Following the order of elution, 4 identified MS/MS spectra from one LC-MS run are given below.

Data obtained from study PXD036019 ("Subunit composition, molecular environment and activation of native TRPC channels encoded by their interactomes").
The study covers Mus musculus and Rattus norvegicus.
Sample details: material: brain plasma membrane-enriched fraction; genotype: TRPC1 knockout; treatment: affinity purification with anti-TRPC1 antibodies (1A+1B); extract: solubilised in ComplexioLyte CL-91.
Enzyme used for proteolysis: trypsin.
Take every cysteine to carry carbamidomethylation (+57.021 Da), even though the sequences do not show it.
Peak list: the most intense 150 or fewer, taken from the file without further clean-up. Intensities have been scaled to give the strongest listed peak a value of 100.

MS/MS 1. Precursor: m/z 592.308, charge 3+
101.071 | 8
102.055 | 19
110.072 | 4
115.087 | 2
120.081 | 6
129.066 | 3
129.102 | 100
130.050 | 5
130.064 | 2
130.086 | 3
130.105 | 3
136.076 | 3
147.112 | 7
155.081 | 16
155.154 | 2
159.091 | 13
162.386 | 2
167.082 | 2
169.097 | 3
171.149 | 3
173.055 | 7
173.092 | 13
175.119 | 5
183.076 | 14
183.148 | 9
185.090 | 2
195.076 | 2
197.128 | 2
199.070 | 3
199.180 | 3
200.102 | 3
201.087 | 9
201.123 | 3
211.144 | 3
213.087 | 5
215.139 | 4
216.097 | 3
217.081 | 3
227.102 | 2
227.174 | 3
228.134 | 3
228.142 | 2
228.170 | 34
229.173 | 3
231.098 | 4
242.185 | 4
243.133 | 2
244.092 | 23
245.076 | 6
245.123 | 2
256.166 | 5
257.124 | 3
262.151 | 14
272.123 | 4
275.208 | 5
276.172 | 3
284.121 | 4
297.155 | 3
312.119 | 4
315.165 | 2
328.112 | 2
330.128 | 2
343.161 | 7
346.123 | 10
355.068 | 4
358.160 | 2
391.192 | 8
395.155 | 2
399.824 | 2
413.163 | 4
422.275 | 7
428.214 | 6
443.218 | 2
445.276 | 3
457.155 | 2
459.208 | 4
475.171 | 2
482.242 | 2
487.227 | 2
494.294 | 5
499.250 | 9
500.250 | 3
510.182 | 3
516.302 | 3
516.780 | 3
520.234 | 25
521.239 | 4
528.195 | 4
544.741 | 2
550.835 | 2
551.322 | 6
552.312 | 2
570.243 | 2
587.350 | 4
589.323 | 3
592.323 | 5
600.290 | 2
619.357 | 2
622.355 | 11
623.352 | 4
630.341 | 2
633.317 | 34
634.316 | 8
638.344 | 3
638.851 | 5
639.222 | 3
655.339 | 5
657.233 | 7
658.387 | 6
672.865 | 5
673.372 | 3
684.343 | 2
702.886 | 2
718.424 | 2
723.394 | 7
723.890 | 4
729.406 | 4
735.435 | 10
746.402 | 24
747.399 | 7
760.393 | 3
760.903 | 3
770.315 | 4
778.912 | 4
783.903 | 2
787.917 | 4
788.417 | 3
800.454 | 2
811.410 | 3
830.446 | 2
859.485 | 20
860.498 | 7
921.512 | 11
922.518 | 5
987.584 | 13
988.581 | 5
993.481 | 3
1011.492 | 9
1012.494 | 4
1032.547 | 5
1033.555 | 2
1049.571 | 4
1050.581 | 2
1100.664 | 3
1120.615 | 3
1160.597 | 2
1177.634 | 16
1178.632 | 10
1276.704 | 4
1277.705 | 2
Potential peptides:
1) EAETDEIKILLEESR [99%]
PTMs: none; Calculated monoisotopic mass: 1773.8996 Da; Intensity explained: 37%
Matched peaks:
m/z 102.055: a(1)
m/z 173.092: a(2)
m/z 175.119: y(1)
m/z 183.076: b(2)-H2O
m/z 201.087: b(2)
m/z 245.123: y(2)-NH3
m/z 262.151: y(2)
m/z 312.119: b(3)-H2O
m/z 328.112: internal ETD-H2O
m/z 330.128: b(3)
m/z 346.123: internal ETD
m/z 358.160: internal DEI
m/z 391.192: y(3)
m/z 413.163: b(4)-H2O
m/z 459.208: internal TDEI
m/z 475.171: internal ETDE
m/z 494.294: y(8) 2+
m/z 520.234: y(4)
m/z 521.239: y(4) isotope
m/z 528.195: b(5)-H2O
m/z 550.835: y(9) 2+
m/z 633.317: y(5)
m/z 634.316: y(5) isotope
m/z 657.233: b(6)-H2O
m/z 672.865: y(11) 2+
m/z 673.372: y(11) 2+ isotope
m/z 684.343: b(12)-NH3 2+
m/z 723.394: y(12) 2+
m/z 723.890: y(12) 2+ isotope
m/z 746.402: y(6)
m/z 747.399: y(6) isotope
m/z 770.315: b(7)-H2O
m/z 778.912: y(13)-H2O 2+
m/z 787.917: y(13) 2+
m/z 788.417: y(13) 2+ isotope
m/z 859.485: y(7)
m/z 860.498: y(7) isotope
m/z 987.584: y(8)
m/z 988.581: y(8) isotope
m/z 1011.492: b(9)-H2O
m/z 1012.494: b(9)-H2O isotope
m/z 1100.664: y(9)

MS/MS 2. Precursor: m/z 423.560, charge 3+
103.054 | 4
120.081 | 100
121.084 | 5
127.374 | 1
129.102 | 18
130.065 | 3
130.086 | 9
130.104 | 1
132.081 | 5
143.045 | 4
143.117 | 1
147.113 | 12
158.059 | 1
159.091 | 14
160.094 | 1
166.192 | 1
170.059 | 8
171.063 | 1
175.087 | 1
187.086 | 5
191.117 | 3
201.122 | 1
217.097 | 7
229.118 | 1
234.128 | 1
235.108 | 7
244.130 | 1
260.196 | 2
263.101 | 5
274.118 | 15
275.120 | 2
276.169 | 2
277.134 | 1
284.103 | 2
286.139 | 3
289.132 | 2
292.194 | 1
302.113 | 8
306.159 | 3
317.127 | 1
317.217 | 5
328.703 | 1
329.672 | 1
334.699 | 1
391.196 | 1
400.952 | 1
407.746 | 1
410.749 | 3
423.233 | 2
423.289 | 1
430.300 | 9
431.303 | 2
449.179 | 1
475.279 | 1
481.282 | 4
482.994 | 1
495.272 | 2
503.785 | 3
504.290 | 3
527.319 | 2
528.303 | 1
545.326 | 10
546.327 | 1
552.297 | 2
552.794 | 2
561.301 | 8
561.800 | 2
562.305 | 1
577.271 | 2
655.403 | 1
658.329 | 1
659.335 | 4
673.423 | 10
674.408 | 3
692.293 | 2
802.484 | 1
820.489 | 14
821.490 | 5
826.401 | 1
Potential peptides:
1) FDWFKDLGLK [99%]
PTMs: none; Calculated monoisotopic mass: 1267.6601 Da; Intensity explained: 78%
Matched peaks:
m/z 120.081: immonium F
m/z 121.084: immonium F isotope
m/z 129.102: y(1)-H2O
m/z 130.086: y(1)-NH3
m/z 130.104: y(1)-H2O isotope
m/z 147.113: y(1)
m/z 159.091: immonium W
m/z 160.094: immonium W isotope
m/z 201.122: internal DL-CO
m/z 229.118: internal DL
m/z 235.108: a(2)
m/z 244.130: internal KD
m/z 260.196: y(2)
m/z 263.101: b(2)
m/z 274.118: internal DW-CO
m/z 275.120: internal DW-CO isotope
m/z 276.169: internal FK
m/z 286.139: internal DLG
m/z 302.113: internal DW
m/z 317.217: y(3)
m/z 328.703: y(6)-NH3 2+
m/z 391.196: internal FKD
m/z 410.749: y(7) 2+
m/z 430.300: y(4)
m/z 431.303: y(4) isotope
m/z 449.179: b(3)
m/z 495.272: y(8)-NH3 2+
m/z 503.785: y(8) 2+
m/z 504.290: y(8) 2+ isotope
m/z 527.319: y(5)-H2O
m/z 528.303: y(5)-NH3
m/z 545.326: y(5)
m/z 546.327: y(5) isotope
m/z 552.297: y(9)-H2O 2+
m/z 552.794: y(9)-H2O 2+ isotope
m/z 561.301: y(9) 2+
m/z 561.800: y(9) 2+ isotope
m/z 562.305: y(9) 2+ 2nd isotope
m/z 577.271: internal DWFK
m/z 673.423: y(6)
m/z 802.484: y(7)-H2O
m/z 820.489: y(7)
m/z 821.490: y(7) isotope

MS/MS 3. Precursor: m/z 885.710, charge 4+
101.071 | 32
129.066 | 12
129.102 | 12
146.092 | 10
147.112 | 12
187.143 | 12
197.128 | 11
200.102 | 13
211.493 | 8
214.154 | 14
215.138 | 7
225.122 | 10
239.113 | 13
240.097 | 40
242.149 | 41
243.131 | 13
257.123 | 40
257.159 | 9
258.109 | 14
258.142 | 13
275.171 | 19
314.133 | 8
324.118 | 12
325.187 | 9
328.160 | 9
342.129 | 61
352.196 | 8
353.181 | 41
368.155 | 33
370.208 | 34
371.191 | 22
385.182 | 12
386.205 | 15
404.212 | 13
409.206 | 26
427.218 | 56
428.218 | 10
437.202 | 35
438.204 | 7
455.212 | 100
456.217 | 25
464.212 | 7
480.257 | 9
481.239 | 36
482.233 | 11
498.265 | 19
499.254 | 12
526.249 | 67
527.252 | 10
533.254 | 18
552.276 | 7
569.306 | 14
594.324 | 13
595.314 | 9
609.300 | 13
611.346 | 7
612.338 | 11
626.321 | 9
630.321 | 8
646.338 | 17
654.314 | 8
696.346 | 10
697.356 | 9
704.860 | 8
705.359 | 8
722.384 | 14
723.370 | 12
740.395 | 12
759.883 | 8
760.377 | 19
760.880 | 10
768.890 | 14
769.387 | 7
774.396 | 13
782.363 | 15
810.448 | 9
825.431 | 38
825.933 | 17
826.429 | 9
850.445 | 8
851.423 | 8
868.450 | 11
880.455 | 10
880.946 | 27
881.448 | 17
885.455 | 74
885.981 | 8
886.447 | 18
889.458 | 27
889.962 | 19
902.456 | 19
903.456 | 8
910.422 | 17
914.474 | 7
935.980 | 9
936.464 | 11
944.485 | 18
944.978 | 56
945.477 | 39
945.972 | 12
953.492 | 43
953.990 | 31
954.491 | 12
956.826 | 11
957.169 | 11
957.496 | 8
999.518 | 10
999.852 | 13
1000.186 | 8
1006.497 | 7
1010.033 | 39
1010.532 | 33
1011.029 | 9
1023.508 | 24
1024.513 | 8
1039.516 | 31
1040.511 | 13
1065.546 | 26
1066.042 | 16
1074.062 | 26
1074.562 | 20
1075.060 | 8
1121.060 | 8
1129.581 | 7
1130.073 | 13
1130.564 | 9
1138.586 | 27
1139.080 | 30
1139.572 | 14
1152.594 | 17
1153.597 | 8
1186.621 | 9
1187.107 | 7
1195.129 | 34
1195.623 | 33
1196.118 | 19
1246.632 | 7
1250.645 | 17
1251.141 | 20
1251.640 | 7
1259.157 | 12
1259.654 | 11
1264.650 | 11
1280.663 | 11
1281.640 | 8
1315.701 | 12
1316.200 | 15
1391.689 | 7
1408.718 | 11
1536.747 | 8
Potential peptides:
1) (pyro)-QETLAQQQLQLEQIQQLQQQLHQQLEEQK [99%]
PTMs: cyclisation to pyroglutamate on the N-terminus; Calculated monoisotopic mass: 3538.8016 Da; Intensity explained: 79%
Matched peaks:
m/z 101.071: immonium Q
m/z 129.102: y(1)-H2O
m/z 147.112: y(1)
m/z 187.143: internal TL-CO
m/z 197.128: internal TL-H2O
m/z 200.102: internal AQ
m/z 214.154: internal QL-CO
m/z 215.138: internal TL
m/z 225.122: internal LE-H2O
m/z 240.097: internal EQ-H2O
m/z 242.149: internal QL
m/z 243.131: internal LE
m/z 257.123: internal QQ
m/z 257.159: y(2)-H2O
m/z 258.109: internal EQ
m/z 258.142: y(2)-NH3
m/z 275.171: y(2)
m/z 314.133: a(3)
m/z 324.118: b(3)-H2O
m/z 328.160: internal AQQ
m/z 342.129: b(3)
m/z 353.181: internal QLE-H2O
m/z 370.208: internal QQL
m/z 371.191: internal QLE
m/z 385.182: internal QQQ
m/z 386.205: y(3)-H2O
m/z 404.212: y(3)
m/z 427.218: a(4)
m/z 428.218: a(4) isotope
m/z 437.202: b(4)-H2O
m/z 438.204: b(4)-H2O isotope
m/z 455.212: b(4)
m/z 456.217: internal AQQQ
m/z 498.265: internal QQQL
m/z 499.254: internal QLEQ
m/z 526.249: b(5)
m/z 527.252: b(5) isotope
m/z 533.254: y(4)
m/z 626.321: a(6)
m/z 646.338: y(5)
m/z 654.314: b(6)
m/z 696.346: y(11)-NH3 2+
m/z 704.860: y(11) 2+
m/z 705.359: y(11) 2+ isotope
m/z 759.883: y(12)-H2O 2+
m/z 760.377: y(12)-NH3 2+
m/z 760.880: y(12)-NH3 2+ isotope
m/z 768.890: y(12) 2+
m/z 769.387: y(12) 2+ isotope
m/z 774.396: y(6)
m/z 782.363: b(7)
m/z 825.431: y(13) 2+
m/z 825.933: y(13) 2+ isotope
m/z 826.429: y(13) 2+ 2nd isotope
m/z 880.455: y(14)-H2O 2+
m/z 880.946: y(14)-NH3 2+
m/z 881.448: y(14)-NH3 2+ isotope
m/z 889.458: y(14) 2+
m/z 889.962: y(14) 2+ isotope
m/z 902.456: y(7)
m/z 903.456: y(7) isotope
m/z 910.422: b(8)
m/z 944.485: y(15)-H2O 2+
m/z 944.978: y(15)-NH3 2+
m/z 945.477: y(15)-NH3 2+ isotope
m/z 945.972: y(15)-NH3 2+ 2nd isotope
m/z 953.492: y(15) 2+
m/z 953.990: y(15) 2+ isotope
m/z 954.491: y(15) 2+ 2nd isotope
m/z 1010.033: y(16) 2+
m/z 1010.532: y(16) 2+ isotope
m/z 1011.029: y(16) 2+ 2nd isotope
m/z 1023.508: b(9)
m/z 1024.513: b(9) isotope
m/z 1039.516: y(8)
m/z 1040.511: y(8) isotope
m/z 1065.546: y(17)-NH3 2+
m/z 1066.042: y(17)-NH3 2+ isotope
m/z 1074.062: y(17) 2+
m/z 1074.562: y(17) 2+ isotope
m/z 1075.060: y(17) 2+ 2nd isotope
m/z 1129.581: y(18)-H2O 2+
m/z 1130.073: y(18)-NH3 2+
m/z 1130.564: y(18)-NH3 2+ isotope
m/z 1138.586: y(18) 2+
m/z 1139.080: y(18) 2+ isotope
m/z 1139.572: y(18) 2+ 2nd isotope
m/z 1152.594: y(9)
m/z 1153.597: y(9) isotope
m/z 1186.621: y(19)-NH3 2+
m/z 1187.107: y(19)-NH3 2+ isotope
m/z 1195.129: y(19) 2+
m/z 1195.623: y(19) 2+ isotope
m/z 1196.118: y(19) 2+ 2nd isotope
m/z 1246.632: b(11)-H2O
m/z 1250.645: y(20)-NH3 2+
m/z 1251.141: y(20)-NH3 2+ isotope
m/z 1251.640: y(20)-NH3 2+ 2nd isotope
m/z 1259.157: y(20) 2+
m/z 1259.654: y(20) 2+ isotope
m/z 1264.650: b(11)
m/z 1280.663: y(10)
m/z 1315.701: y(21) 2+
m/z 1316.200: y(21) 2+ isotope
m/z 1391.689: y(11)-NH3
m/z 1408.718: y(11)

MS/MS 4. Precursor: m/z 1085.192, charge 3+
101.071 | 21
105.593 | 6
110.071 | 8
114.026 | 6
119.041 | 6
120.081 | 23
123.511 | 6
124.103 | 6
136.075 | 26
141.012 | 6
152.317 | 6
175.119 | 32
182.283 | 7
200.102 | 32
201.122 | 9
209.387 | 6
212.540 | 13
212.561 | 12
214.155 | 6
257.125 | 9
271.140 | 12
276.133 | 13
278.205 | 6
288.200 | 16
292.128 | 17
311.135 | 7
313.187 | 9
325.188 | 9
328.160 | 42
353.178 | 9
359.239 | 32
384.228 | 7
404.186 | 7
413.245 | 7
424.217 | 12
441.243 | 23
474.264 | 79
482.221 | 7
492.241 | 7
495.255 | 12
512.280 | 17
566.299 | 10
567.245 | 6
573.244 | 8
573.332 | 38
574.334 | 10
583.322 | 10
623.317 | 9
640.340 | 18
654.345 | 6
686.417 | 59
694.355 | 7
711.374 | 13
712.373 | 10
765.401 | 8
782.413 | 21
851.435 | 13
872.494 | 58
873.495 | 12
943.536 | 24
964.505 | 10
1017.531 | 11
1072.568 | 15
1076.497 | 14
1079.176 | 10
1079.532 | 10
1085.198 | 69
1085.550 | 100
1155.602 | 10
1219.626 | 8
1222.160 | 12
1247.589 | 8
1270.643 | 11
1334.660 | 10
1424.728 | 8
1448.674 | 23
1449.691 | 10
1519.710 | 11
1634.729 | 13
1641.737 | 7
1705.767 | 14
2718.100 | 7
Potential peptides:
1) AQQLAQAASLYQFQADANDM(ox)EAWLVDALR [99%]
PTMs: oxidation on M20; Calculated monoisotopic mass: 3252.5510 Da; Intensity explained: 80%
Matched peaks:
m/z 101.071: immonium Q
m/z 120.081: immonium F
m/z 136.075: immonium Y
m/z 175.119: y(1)
m/z 200.102: b(2)
m/z 201.122: internal SL
m/z 257.125: internal QQ
m/z 271.140: internal AQA
m/z 276.133: internal QF
m/z 288.200: y(2)
m/z 292.128: internal YQ
m/z 311.135: b(3)-NH3
m/z 313.187: internal QLA
m/z 328.160: b(3)
m/z 359.239: y(3)
m/z 384.228: internal LAQA
m/z 404.186: internal QFQ
m/z 413.245: a(4)
m/z 424.217: b(4)-NH3
m/z 441.243: b(4)
m/z 474.264: y(4)
m/z 492.241: internal SLYQ
m/z 495.255: b(5)-NH3
m/z 512.280: b(5)
m/z 567.245: internal YQFQ
m/z 573.332: y(5)
m/z 574.334: y(5) isotope
m/z 623.317: b(6)-NH3
m/z 640.340: b(6)
m/z 686.417: y(6)
m/z 694.355: b(7)-NH3
m/z 711.374: b(7)
m/z 712.373: b(7) isotope
m/z 782.413: b(8)
m/z 851.435: b(9)-H2O
m/z 872.494: y(7)
m/z 873.495: y(7) isotope
m/z 943.536: y(8)
m/z 964.505: b(10)-H2O
m/z 1072.568: y(9)
m/z 1079.176: p-H2O 3+
m/z 1085.198: p 3+
m/z 1085.550: p 3+ isotope
m/z 1155.602: y(10)-CH4SO
m/z 1270.643: y(11)-CH4SO
m/z 1448.674: y(12)
m/z 1449.691: y(12) isotope
m/z 1519.710: y(13)
m/z 1634.729: y(14)
m/z 1705.767: y(15)